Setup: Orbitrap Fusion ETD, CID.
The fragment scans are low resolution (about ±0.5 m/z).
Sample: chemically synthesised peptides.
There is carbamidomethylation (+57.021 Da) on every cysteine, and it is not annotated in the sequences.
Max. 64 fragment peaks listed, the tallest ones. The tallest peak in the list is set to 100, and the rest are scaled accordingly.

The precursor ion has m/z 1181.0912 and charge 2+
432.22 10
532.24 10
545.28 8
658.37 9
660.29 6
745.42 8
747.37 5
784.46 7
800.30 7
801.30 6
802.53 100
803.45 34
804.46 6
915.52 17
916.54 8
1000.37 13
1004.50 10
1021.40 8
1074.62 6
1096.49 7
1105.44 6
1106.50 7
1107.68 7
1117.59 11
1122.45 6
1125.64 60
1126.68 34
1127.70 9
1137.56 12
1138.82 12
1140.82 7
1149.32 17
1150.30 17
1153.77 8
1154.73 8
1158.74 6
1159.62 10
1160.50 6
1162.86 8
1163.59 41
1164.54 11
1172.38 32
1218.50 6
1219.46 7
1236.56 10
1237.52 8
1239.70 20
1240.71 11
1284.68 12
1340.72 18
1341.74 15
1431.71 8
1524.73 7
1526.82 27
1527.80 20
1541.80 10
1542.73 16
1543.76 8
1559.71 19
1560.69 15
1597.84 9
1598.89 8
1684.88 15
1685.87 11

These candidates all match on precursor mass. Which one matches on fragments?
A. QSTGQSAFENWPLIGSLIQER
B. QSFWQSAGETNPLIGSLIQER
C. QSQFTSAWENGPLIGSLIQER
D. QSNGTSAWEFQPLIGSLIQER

Selected: B, QSFWQSAGETNPLIGSLIQER. Matched fragment ions of the b and y series: 10 for A, 17 for B, 9 for C and 9 for D.

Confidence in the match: 0.99
Fragment assignments: 802.53: y(7), 1125.64: y(10), 803.45: y(7) M+1, 1126.68: y(10) M+1, 1172.38: precursor-H2O^2, 1526.82: y(14), 1527.80: y(14) M+1, 1239.70: y(11), 1559.71: b(14), 1340.72: y(12), 915.52: y(8), 1542.73: b(14)-NH3, 1560.69: b(14) M+1, 1684.88: y(16), 1341.74: y(12) M+1, 1685.87: y(16) M+1, 1240.71: y(11) M+1, 1004.50: b(9)-NH3, 1541.80: b(14)-H2O, 1236.56: b(11), 432.22: y(3), 532.24: b(4)-NH3, 1597.84: y(15), 658.37: y(5), 916.54: y(8) M+1, 1598.89: y(15) M+1, 745.42: y(6), 1237.52: b(11) M+1, 1543.76: b(14)-NH3 M+1, 1021.40: b(9), 545.28: y(4), 1107.68: y(10)-H2O, 1219.46: b(11)-NH3, 784.46: y(7)-H2O, 660.29: b(5)-NH3, 1218.50: b(11)-H2O, 1105.44: b(10)-NH3, 1122.45: b(10), 747.37: b(6)-NH3